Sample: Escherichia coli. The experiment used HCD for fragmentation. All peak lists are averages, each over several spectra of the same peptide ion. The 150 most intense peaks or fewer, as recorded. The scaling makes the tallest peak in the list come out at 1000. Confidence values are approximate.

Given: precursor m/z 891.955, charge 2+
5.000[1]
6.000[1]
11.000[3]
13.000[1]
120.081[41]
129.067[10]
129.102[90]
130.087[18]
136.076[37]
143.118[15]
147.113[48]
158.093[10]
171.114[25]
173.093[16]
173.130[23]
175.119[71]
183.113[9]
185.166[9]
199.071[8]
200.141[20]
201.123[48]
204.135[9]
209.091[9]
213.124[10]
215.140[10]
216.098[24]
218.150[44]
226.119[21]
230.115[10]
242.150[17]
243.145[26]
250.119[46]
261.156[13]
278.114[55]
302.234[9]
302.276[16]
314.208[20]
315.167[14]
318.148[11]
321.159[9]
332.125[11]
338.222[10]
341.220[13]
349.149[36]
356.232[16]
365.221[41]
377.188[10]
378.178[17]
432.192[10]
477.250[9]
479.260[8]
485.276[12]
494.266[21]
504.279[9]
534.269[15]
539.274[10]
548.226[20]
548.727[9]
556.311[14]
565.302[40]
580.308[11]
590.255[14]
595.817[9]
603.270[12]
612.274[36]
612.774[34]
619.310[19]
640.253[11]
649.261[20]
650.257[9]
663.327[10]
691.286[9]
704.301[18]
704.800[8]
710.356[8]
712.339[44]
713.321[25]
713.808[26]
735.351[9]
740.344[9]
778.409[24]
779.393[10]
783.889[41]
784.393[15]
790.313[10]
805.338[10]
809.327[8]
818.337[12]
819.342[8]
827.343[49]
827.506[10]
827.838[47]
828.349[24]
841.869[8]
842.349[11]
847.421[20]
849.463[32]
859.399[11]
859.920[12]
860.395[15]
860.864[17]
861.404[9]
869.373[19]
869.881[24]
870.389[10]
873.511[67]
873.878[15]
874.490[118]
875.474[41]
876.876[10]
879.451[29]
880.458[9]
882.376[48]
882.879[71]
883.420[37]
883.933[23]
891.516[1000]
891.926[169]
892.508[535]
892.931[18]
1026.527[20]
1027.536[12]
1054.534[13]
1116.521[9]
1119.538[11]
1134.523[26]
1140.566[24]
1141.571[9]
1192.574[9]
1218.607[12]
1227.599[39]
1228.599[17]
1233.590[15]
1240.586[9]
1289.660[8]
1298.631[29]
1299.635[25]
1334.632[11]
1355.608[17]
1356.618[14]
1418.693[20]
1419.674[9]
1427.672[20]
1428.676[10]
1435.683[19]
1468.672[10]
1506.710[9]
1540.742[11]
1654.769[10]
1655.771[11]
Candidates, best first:
1) KNLEASNFTGGVAEFAK - firm
Elemental formula: C79H123N21O26
Calculated monoisotopic mass: 1781.8948 Da
Bond coverage: 15 of 16
Order taken from the database: none
Peak assignments: 129.102 y1-H2O | 201.123 y2-NH3 | 147.113 y1 | 218.150 y2 | 365.221 y3 | 120.081 F immonium | 565.302 y5 | 1227.599 y12 | 883.420 p-NH3++ | 349.149 int. SNF | 1298.631 y13 | 879.451 y9 | 243.145 b2 | 1299.635 y13 M+1 | 216.098 int. TGG | 778.409 y8 | 1140.566 y11 | 883.933 p-NH3++ M+1 | 226.119 b2-NH3 | 494.266 y4 | 1026.527 y10 | 1418.693 b14 | 200.141 y2-H2O | 1427.672 y14 | 130.087 y1-NH3 | 1228.599 y12 M+1 | 356.232 b3 | 315.167 int. TGGV | 556.311 b5 | 1218.607 b12 | 485.276 b4 | 1027.536 y10 M+1 | 1119.538 b11 | 1540.742 y15 | 1655.771 y16 M+1 | 1428.676 y14 M+1 | 338.222 b3-H2O | 1654.769 y16 | 539.274 b5-NH3 | 1419.674 b14 M+1 | 880.458 y9 M+1 | 740.344 b7-NH3 | 1141.571 y11 M+1 | 1289.660 b13